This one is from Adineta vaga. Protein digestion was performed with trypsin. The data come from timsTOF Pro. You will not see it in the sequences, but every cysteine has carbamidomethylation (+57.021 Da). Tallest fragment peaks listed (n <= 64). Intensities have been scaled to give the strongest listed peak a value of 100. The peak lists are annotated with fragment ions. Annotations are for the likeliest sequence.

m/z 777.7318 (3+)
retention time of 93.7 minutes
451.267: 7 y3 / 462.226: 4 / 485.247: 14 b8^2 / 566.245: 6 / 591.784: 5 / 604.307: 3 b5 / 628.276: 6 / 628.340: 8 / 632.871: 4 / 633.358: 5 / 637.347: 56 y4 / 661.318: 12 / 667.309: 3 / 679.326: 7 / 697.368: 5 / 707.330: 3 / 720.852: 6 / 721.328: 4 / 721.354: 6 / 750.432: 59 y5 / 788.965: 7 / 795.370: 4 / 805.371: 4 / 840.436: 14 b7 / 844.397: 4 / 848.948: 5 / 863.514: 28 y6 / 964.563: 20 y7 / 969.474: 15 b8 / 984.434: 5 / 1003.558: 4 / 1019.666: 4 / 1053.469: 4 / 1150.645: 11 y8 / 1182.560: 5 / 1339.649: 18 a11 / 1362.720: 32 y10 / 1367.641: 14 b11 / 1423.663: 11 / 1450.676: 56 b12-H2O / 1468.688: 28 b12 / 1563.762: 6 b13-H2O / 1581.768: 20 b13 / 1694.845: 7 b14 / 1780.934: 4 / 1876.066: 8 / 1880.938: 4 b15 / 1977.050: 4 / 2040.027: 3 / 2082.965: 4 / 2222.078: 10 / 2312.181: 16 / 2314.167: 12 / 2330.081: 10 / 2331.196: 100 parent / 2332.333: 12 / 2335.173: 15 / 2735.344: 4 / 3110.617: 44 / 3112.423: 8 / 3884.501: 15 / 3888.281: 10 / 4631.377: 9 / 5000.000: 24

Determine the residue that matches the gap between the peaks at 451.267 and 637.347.
Taking the difference yields 186.080, in agreement with tryptophan (W), residue mass 186.079.

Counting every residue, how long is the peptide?
The peptide has 18 residues.

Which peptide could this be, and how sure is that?
#1 [Gln->pyro-Glu]-QIIEHHVEPDWTLLWYLR - near certain

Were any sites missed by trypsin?
No.

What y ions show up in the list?
y3, y4, y5, y6, y7, y8 and y10.

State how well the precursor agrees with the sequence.
We calculate m/z 777.7355, so the error is -4.8 ppm.